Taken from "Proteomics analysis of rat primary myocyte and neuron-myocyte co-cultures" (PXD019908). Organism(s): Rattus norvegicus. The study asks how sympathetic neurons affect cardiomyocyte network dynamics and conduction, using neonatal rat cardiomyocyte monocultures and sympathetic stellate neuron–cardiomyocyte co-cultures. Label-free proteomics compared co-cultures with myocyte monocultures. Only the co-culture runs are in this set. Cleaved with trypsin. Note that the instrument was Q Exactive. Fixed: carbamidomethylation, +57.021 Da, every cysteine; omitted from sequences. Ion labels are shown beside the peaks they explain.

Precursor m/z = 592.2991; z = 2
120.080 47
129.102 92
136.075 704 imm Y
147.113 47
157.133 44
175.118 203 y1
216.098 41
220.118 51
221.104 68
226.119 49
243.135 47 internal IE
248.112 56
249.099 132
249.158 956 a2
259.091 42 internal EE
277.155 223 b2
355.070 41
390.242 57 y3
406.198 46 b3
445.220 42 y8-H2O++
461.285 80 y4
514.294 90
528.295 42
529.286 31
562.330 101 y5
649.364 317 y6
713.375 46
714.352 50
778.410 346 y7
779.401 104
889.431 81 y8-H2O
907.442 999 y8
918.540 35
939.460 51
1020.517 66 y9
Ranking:
- YIEESTASKR, 99%
Modifications: none | Molecular formula: C50H82N14O19 | Precursor mass error: -3.7 ppm | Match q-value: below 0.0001 | Precursor neutral mass: 1182.584 Da